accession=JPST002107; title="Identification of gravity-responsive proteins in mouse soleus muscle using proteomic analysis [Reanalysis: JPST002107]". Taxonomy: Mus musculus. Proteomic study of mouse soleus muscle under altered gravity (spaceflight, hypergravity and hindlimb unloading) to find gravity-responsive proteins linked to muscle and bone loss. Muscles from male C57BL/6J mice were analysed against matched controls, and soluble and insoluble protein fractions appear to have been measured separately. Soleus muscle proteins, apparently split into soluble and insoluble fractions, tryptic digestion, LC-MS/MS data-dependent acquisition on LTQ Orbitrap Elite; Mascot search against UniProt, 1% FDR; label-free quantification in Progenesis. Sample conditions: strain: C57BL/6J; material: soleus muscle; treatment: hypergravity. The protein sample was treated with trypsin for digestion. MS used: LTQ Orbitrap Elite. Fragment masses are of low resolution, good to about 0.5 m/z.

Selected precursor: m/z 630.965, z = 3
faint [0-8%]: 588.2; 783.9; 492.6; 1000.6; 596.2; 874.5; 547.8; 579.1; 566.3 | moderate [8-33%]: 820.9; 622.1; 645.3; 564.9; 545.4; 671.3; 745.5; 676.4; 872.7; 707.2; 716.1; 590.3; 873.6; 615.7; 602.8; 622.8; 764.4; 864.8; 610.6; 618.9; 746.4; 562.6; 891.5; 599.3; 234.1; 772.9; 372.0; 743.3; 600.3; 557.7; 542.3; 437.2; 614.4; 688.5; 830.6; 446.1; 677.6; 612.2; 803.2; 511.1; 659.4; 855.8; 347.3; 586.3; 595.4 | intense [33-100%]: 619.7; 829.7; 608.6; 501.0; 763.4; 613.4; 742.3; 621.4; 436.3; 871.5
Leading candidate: [Carbamidomethyl]-RQAEEAEEQSNTNLSK
Match confidence: 35%
Lower-ranked matches: RQAE[Carbamidomethyl]EAEEQSNTNLSK, 25%; RQAEE[Carbamidomethyl]AEEQSNTNLSK, 5%; something else, 35%
Observed mass: 1889.873 Da
Marked peaks (top candidate): 234.1: y2; 347.3: y3; 676.4: y6; 763.4: y7; 891.5: y8; 511.1: y9²⁺; 542.3: b4; 671.3: b5; 742.3: b6; 372.0: b6²⁺; 871.5: b7; 436.3: b7²⁺; 1000.6: b8; 501.0: b8²⁺; 564.9: b9²⁺; 608.6: b10²⁺; 716.1: b12²⁺; 772.9: b13²⁺; 829.7: b14²⁺; 659.4: y6-NH3; 566.3: y10-H2O²⁺; 599.3: b10-H2O²⁺; 677.6: y6 M+1; 743.3: b6 M+1; 764.4: y7 M+1